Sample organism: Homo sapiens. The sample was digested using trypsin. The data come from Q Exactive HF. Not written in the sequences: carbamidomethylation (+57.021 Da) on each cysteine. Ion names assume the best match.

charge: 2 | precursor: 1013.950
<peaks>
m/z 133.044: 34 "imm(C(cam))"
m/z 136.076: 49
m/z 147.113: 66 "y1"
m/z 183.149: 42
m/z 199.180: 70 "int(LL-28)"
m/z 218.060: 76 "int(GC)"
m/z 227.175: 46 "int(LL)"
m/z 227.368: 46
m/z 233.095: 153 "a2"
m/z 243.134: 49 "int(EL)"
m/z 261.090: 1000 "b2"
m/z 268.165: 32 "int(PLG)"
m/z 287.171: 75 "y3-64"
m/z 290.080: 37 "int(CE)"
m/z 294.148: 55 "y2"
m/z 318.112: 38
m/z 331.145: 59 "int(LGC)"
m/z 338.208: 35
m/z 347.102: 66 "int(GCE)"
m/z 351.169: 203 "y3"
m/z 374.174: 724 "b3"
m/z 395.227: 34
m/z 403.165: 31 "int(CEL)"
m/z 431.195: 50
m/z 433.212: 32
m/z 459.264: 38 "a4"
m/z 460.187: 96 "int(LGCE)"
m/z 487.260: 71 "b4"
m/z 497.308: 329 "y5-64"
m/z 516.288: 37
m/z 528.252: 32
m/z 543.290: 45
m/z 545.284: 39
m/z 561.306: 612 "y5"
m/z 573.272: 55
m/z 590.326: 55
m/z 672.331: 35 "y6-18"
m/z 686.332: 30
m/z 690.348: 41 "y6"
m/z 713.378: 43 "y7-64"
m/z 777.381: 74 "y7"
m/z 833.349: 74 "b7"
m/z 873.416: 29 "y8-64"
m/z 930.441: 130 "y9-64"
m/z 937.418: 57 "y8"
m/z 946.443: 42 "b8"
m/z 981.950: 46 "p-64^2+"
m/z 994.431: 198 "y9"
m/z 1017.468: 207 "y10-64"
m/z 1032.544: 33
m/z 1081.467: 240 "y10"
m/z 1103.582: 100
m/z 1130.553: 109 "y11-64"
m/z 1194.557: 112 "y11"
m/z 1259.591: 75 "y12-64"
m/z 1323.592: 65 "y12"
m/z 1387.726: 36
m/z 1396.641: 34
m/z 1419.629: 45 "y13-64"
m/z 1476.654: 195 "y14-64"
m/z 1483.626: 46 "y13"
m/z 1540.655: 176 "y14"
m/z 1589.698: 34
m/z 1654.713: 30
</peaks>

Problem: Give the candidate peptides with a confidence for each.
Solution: MELLGCELSGCSEPLGM[Oxidation]K, probability 0.99

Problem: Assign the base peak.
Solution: The m/z 261.090 peak is b2, meaning the first 2 residues (ME), charge 1+.

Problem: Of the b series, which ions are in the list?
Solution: b2, b3, b4, b7 and b8.

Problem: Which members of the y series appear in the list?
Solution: y1, y2, y3, y5, y6, y7, y8, y9, y10, y11, y12, y13 and y14.

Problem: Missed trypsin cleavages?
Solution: No, none.